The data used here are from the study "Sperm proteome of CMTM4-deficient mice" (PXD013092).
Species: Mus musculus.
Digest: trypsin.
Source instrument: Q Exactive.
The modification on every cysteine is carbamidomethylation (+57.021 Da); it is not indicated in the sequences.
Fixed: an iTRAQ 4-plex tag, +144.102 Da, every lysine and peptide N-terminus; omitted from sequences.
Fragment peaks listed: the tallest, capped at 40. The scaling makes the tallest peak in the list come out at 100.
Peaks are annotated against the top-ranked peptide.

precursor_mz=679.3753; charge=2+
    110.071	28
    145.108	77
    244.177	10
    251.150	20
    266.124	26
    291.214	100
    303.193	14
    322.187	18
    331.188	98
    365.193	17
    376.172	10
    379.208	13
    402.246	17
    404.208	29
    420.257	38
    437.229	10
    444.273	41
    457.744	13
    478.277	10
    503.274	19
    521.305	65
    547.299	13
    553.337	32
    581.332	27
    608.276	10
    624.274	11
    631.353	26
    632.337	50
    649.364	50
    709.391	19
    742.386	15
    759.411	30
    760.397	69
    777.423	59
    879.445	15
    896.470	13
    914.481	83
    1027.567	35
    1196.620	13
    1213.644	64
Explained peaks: 291.214 is y1, 420.257 is y2, 521.305 is y3, 649.364 is y4, 777.423 is y5, 914.481 is y6, 457.744 is y6^2+, 1027.567 is y7, 331.188 is b1, 444.273 is b2, 581.332 is b3, 709.391 is b4, 402.246 is y2-H2O, 631.353 is y4-H2O, 632.337 is y4-NH3, 759.411 is y5-H2O, 760.397 is y5-NH3, 896.470 is y6-H2O, 303.193 is a1, 553.337 is a3, 251.150 is int. LH, 266.124 is int. HQ, 379.208 is int. LHQ, 110.071 is imm H, 145.108 is intact tag
Top hit: WLHQQTEK, probability 0.99
PTMs: only the fixed ones
Calculated mass: 1356.7394 Da
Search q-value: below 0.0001
From protein: UDP-glucose:glycoprotein glucosyltransferase 1 (Uggt1, Q6P5E4)
Location: 1324-1331
Observed mass: 1356.736 Da
Order not shown by the fragments: none